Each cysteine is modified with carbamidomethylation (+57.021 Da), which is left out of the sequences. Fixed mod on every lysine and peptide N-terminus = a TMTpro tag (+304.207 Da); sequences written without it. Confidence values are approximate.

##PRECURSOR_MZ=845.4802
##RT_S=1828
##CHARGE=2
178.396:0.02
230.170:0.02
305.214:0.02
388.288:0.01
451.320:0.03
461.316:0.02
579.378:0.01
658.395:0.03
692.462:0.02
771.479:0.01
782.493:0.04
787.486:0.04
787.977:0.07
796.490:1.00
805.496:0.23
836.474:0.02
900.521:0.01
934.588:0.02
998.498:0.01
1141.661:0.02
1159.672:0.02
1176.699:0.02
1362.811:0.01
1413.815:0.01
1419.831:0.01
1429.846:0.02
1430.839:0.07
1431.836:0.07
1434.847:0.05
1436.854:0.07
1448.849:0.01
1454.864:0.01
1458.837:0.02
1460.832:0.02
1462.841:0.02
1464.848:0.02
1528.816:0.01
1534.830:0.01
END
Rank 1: RQS[Phospho]LELQK
Match probability: 0.99
Modified residues: phosphorylation on S3
Chemical formula: C58[13C]14H127N16[15N]4O23P
Calculated mass: 1688.9472 Da
Error: -0.8 ppm
Intensity explained: 57%
Bonds covered: 5 of 7
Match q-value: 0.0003
From protein: Tyrosine-protein kinase BAZ1B (BAZ1B, Q9UIG0)
Residues: 1340-1347
Order not shown by the fragments: Q2-S3, L4-E5
Peak labels: 305.214 -> cleaved tag | 451.320 -> y1 | 461.316 -> b1 | 579.378 -> y2 | 658.395 -> b3-H3PO4 | 692.462 -> y3 | 771.479 -> b4-H3PO4 | 796.490 -> parent-H3PO4++ | 836.474 -> parent-H2O++ | 900.521 -> b5-H3PO4 | 934.588 -> y5 | 998.498 -> b5 | 1141.661 -> b7-H3PO4

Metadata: Sample species: Homo sapiens. The proteins underwent trypsin digestion. How were the spectra acquired? On Orbitrap Fusion Lumos, using HCD.